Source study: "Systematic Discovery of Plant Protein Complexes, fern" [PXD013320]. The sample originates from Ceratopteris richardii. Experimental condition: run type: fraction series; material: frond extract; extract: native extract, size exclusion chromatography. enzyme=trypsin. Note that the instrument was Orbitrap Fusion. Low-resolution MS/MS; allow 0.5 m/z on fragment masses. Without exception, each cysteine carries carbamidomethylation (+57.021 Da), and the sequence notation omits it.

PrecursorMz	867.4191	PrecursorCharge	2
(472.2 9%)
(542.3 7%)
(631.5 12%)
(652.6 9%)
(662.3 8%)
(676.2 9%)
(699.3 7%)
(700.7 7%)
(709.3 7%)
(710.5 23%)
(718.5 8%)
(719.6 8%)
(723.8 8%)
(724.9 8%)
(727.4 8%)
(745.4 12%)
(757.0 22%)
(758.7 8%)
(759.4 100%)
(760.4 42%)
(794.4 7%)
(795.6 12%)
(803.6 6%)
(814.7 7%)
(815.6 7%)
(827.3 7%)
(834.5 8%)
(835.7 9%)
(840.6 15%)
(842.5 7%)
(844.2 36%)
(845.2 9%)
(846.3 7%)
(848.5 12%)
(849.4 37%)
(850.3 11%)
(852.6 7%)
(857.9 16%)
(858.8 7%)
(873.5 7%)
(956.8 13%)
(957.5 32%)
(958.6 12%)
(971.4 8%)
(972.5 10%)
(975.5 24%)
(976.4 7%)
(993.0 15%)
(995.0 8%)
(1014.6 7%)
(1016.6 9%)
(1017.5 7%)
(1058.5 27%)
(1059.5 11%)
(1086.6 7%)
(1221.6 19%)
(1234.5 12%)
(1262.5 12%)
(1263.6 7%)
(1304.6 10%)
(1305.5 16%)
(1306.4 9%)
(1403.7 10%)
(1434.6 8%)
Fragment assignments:
y6: 662.3
y7: 759.4
y9: 971.4
y10: 1058.5
y11: 1221.6
b5: 676.2
b8: 975.5
b12: 1403.7
b6-H2O: 745.4
b8-H2O: 957.5
y7+i: 760.4
b8-H2O+i: 958.6
b8+i: 976.4
y10+i: 1059.5
Best hit: VSYYYSVLPSEDPSK
Estimated confidence: strong
Could also be: -
Calculated monoisotopic mass: 1732.8196 Da; Precursor error: +2.3 ppm; Explained intensity: 37%; Backbone bonds with an ion: 6 of 14; Neutral mass: 1732.824 Da; Residues whose order the peaks leave open: V1-Y4, V7-L8, S10-D12, P13-K15